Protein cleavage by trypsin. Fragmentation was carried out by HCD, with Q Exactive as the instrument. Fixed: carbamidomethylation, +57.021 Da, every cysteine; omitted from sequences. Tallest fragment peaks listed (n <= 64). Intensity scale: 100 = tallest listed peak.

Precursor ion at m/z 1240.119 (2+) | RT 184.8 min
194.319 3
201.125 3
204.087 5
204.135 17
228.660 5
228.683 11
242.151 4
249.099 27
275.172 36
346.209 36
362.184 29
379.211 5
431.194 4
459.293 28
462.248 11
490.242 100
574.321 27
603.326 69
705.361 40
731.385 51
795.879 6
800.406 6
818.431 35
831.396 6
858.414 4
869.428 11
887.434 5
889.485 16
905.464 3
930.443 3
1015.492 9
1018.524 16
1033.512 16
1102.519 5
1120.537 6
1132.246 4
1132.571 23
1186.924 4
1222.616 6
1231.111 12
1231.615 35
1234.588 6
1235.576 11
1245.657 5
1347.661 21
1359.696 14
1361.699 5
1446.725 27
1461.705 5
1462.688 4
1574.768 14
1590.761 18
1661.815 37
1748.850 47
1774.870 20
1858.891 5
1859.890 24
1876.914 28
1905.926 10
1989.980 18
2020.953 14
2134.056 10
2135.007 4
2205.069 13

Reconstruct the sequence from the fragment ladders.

In neutral form, the 2+ precursor at m/z 1240.119 has a mass of 2478.223 Da.

For the y series, read from the C-terminus and start from water plus a proton (19.018):
y2 204.135: +185.117 = perhaps G + K (order unknown)
y3 275.172: +71.037 = A
y4 346.209: +71.037 = A
y5 459.293: +113.084 = L/I
y6 574.321: +115.028 = D
y7 705.361: +131.040 = M
y9 889.485: +184.124 = perhaps A + L/I (order unknown)
y10 1018.524: +129.039 = E
y11 1132.571: +114.047 = N
y12 1245.657: +113.086 = L/I
y13 1359.696: +114.039 = N
y14 1446.725: +87.029 = S
y15 1574.768: +128.043 = Q
y17 1748.850: +174.082 = possibly S + S
y18 1876.914: +128.064 = Q
y19 1989.980: +113.066 = L/I
From: last y ion; to: whole peptide (MH+); difference: 489.25 = a stretch that the mass alone does not identify

In the b series, reading runs from the N-terminus and begins at a proton (1.007):
b2 249.099: +248.092 = perhaps M(+15.99) + T (order unknown)
b3 362.184: +113.085 = L/I
b4 490.242: +128.058 = Q
b5 603.326: +113.084 = L/I
b6 731.385: +128.059 = Q
b7 818.431: +87.046 = S
b8 905.464: +87.033 = S
b9 1033.512: +128.048 = Q
b10 1120.537: +87.025 = S
b11 1234.588: +114.051 = N
b12 1347.661: +113.073 = L/I
b13 1461.705: +114.044 = N
b14 1590.761: +129.056 = E
b15 1661.815: +71.054 = A
b17 1905.926: +244.111 = perhaps F + P, or L/I + M (order unknown)
b18 2020.953: +115.027 = D
b19 2134.056: +113.103 = L/I

Between the cleavages of b 1661.815 and y 705.361, by the precursor mass: 113.06 = L/I

Sequence with mass gaps: {248.092}LQLQSSQSNLNEALMDLAA{185.117}. L stands for leucine or isoleucine, which have the same mass.

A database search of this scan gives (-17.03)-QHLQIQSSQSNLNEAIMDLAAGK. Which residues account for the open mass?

248.092 = (-17.03)-QH (calculated 248.091)
185.117 = GK (calculated 185.116)
Calculated mass 2478.217 Da; observed 2478.223 Da.

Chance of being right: 0.99
Peak labels: 490.242 b4, 603.326 b5, 731.385 b6, 1748.850 y17, 705.361 y7, 1661.815 b15, 346.209 y4, 275.172 y3, 818.431 b7, 1231.615 precursor-NH3 2+, 362.184 b3, 459.293 y5, 1876.914 y18, 249.099 b2, 574.321 y6, 1446.725 y14, 1859.890 y18-NH3, 1132.571 y11, 1347.661 b12, 1774.870 b16, 1590.761 b14, 1989.980 y19, 204.135 y2, 889.485 y9, 1033.512 b9, 1018.524 y10, 2020.953 b18, 1574.768 y15, 1359.696 y13, 2205.069 b20, 1231.111 precursor-H2O 2+, 462.248 a4, 2134.056 b19, 1905.926 b17, 1015.492 b9-H2O, 795.879 b14 2+, 1234.588 b11, 831.396 b15 2+, 800.406 b7-H2O, 1120.537 b10, 1245.657 y12, 887.434 b8-H2O, 1461.705 b13, 379.211 int(HLQ), 1102.519 b10-H2O, 1858.891 y18-H2O, 242.151 int(LQ), 431.194 int(AIMD), 905.464 b8, 930.443 y18-NH3 2+